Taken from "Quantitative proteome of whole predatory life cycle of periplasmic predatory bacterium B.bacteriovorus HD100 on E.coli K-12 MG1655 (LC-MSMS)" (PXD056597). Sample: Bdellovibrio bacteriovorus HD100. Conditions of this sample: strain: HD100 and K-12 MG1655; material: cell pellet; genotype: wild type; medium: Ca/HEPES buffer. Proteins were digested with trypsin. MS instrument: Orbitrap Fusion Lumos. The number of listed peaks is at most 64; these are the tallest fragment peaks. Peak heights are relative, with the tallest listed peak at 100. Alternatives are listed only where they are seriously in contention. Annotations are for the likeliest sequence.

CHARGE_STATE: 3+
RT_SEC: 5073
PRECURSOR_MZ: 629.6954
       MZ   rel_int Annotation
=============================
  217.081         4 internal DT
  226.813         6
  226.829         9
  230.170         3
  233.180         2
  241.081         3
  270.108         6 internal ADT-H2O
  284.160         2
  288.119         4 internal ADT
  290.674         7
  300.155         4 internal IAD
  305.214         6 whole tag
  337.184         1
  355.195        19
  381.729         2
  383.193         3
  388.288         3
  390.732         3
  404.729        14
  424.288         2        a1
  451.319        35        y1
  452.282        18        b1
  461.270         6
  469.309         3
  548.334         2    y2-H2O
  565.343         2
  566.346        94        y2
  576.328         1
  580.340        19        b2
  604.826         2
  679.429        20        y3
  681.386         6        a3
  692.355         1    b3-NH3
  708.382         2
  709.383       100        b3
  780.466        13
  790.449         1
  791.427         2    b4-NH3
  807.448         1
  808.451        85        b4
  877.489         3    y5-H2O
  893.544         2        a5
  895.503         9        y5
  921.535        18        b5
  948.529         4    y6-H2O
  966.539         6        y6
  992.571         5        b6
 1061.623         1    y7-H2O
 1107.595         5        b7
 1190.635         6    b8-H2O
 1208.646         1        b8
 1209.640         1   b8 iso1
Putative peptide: (tmtpro)-FQEVIADTIDK(tmtpro)
How sure: 0.99
Elemental formula: C73[13C]14H141N15[15N]4O26; Calculated mass: 1886.0646 Da; Precursor error: -0.1 ppm; Matched intensity: 81%; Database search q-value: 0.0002; Species: Bdellovibrio bacteriovorus; Residues whose order the peaks leave open: none